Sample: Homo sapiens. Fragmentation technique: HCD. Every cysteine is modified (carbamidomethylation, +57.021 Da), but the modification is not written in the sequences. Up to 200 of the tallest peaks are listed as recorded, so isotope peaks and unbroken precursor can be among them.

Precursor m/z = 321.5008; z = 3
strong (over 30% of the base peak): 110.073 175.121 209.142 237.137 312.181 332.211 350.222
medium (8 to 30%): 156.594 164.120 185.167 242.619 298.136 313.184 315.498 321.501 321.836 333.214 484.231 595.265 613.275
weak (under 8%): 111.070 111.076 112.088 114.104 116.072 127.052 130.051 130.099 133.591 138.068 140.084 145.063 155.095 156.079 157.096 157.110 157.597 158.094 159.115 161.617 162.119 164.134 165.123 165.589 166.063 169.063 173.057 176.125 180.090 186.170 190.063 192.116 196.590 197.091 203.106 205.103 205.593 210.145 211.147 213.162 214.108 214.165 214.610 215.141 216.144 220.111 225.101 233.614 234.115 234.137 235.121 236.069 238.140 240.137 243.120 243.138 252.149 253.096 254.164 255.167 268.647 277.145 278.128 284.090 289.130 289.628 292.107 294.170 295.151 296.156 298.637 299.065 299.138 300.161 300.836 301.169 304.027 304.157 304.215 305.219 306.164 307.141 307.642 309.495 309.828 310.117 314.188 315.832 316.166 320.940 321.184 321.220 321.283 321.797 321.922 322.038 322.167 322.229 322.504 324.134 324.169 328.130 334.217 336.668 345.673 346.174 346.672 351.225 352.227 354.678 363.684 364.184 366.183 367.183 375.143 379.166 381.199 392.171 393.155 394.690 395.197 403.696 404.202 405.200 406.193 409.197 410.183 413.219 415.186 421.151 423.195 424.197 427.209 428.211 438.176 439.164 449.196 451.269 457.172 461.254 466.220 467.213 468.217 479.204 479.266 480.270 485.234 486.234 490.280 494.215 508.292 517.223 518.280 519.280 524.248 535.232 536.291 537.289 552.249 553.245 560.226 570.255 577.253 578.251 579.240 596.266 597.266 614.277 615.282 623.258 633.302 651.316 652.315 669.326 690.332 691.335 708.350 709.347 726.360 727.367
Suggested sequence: HVIEGDHR
Conf.: secure, 99%
Formula: C40H63N15O13; Calculated mass: 961.4730 Da; Share of listed intensity explained: 86%; Bonds covered: 7 of 7; Precursor neutral mass: 961.481 Da
Peak labels:
312.181	y2
110.073	imm(H)
209.142	a2
237.137	b2
332.211	b3-18
350.222	b3
175.121	y1
321.501	precursor^3
613.275	y5
156.594	y2^2
484.231	y4
185.167	internal VI-28
595.265	y5-18
315.498	precursor-18^3
313.184	y2 iso1
242.619	y4^2
321.836	precursor^3 iso1
298.136	y5-18^2
333.214	b3-18 iso1
214.108	y3^2
614.277	y5 iso1
315.832	precursor-18^3 iso1
479.266	b4
294.170	y2-18
351.225	b3 iso1
363.684	y6^2
596.266	y5-18 iso1
726.360	y6
238.140	b2 iso1
485.234	y4 iso1
215.141	internal IE-28
213.162	internal VI
322.167	precursor^3 iso2
427.209	y3
210.145	a2 iso1
466.220	y4-18
157.096	y2^2 iso1
111.076	imm(H) iso1
233.614	y4-18^2
243.120	y4^2 iso1
536.291	b5
112.088	imm(R-17)
316.166	precursor-18^3 iso2
651.316	b6
205.103	y3-18^2
295.151	y2-17
158.094	y1-17
298.637	y5-18^2 iso1
157.110	y1-18
727.367	y6 iso1
480.270	b4 iso1
176.125	y1 iso1
243.138	internal IE
186.170	internal VI-28 iso1
307.141	y5^2
428.211	y3 iso1
354.678	y6-18^2
314.188	y2 iso2
708.350	y6-18
310.117	internal GDH
615.282	y5 iso2
205.593	y3-17^2
364.184	y6^2 iso1
518.280	b5-18
173.057	internal GD
413.219	y7^2
214.610	y3^2 iso1
234.115	y4-18^2 iso1
537.289	b5 iso1
439.164	internal EGDH
652.315	b6 iso1
322.504	precursor^3 iso3
633.302	b6-18
451.269	a4
709.347	y6-18 iso1
394.690	b7^2
597.266	y5-18 iso2
409.197	y3-18
240.137	b4^2
225.101	internal DH-28
334.217	b3-18 iso2
253.096	internal DH
216.144	internal IE-28 iso1
508.292	a5
145.063	internal GD-28
299.138	y5-18^2 iso2
486.234	y4 iso2
352.227	b3 iso2
307.642	y5^2 iso1
461.254	b4-18
268.647	b5^2
415.186	internal IEGD
296.156	y2-17 iso1
410.183	y3-17
211.147	a2 iso2
519.280	b5-18 iso1
214.165	internal VI iso1
157.597	y2^2 iso2